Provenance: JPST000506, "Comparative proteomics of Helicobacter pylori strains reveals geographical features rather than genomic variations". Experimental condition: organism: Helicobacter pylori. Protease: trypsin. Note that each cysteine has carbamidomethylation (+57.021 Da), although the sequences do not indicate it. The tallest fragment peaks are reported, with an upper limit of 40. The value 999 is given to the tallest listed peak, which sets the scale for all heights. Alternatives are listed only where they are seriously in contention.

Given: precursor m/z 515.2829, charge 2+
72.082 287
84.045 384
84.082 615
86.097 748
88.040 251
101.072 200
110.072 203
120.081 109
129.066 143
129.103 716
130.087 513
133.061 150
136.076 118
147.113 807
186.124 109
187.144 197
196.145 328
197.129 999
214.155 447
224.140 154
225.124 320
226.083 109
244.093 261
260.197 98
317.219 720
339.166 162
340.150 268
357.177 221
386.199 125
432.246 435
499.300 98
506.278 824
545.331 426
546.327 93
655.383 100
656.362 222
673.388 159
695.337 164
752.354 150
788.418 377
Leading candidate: QLDQLDGLK, probability 0.55; or QLDQLDGIK, probability 0.40
Identified fragments, assuming the first: parent-H2O++ at 506.278; y1 at 147.113; imm(L/I) at 86.097; y3 at 317.219; y1-H2O at 129.103; imm(K-NH3) at 84.082; y1-NH3 at 130.087; a2 at 214.155; y4 at 432.246; y5 at 545.331; imm(Q-NH3) at 84.045; y7 at 788.418; b2-NH3 at 225.124; b3-NH3 at 340.150; internal DQ at 244.093; imm(D) at 88.040; y6-NH3 at 656.362; b3 at 357.177; a1 at 101.072; b6-H2O at 695.337; b3-H2O at 339.166; y6 at 673.388; b2-H2O at 224.140; b7-H2O at 752.354; y7-NH3++ at 386.199; y6-H2O at 655.383; y2 at 260.197